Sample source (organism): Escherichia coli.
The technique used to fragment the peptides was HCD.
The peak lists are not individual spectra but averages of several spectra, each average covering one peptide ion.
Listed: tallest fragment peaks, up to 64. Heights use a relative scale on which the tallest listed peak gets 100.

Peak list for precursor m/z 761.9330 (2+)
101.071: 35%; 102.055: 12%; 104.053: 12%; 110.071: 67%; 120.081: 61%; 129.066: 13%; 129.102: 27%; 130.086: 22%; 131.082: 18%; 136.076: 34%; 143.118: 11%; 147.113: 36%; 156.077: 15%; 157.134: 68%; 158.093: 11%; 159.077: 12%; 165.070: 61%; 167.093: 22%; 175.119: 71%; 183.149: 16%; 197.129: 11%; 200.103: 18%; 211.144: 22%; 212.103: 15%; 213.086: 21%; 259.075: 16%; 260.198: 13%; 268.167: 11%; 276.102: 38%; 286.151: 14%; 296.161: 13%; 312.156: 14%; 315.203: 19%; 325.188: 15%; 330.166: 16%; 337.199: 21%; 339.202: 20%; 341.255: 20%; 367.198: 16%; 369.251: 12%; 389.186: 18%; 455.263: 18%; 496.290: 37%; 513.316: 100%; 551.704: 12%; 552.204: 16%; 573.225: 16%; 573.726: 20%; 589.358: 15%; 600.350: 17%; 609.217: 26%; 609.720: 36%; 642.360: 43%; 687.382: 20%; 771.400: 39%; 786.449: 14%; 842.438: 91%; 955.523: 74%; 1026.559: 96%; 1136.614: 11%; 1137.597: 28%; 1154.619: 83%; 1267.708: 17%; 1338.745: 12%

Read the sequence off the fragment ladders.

Precursor: m/z 761.9330; charge: 2+; neutral mass: 1521.851 Da.

y ions in order from the C-terminus, measured from water plus a proton (19.018):
y1 175.119: +156.101 = R
y ion 513.316: +338.197 = a stretch of undetermined residues
y ion 642.360: +129.044 = E
y ion 771.400: +129.040 = E
y ion 842.438: +71.038 = A
y ion 955.523: +113.085 = L/I
y ion 1026.559: +71.036 = A
y ion 1154.619: +128.060 = Q
y ion 1267.708: +113.089 = L/I
y ion 1338.745: +71.037 = A
From the final y ion to the full peptide (MH+): 184.11 = a gap consistent with A + L/I

Partial sequence: <184.11>ALQALAEE<338.197>R. Each L may be isoleucine.

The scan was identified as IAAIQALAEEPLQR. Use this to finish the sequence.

184.11: IA, 184.121 by calculation
338.197: PLQ, 338.195 by calculation
Total: 1521.851 Da calculated, 1521.851 Da from the precursor.

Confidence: 0.99
Marked peaks: y1 at 175.12, y4 at 513.32, y5 at 642.36, y6 at 771.40, y7 at 842.44, y8 at 955.52, y9 at 1026.56, y10 at 1154.62, y11 at 1267.71, y12 at 1338.75, b4 at 369.25, y1-NH3 at 158.09, y2-NH3 at 286.15, y4-NH3 at 496.29, y10-H2O at 1136.61, y10-NH3 at 1137.60, a2 at 157.13, a4 at 341.26, internal-PL-CO at 183.15, internal-QA at 200.10, internal-PL at 211.14, internal-PLQ at 339.20, Imm-Q at 101.07, Imm-E at 102.06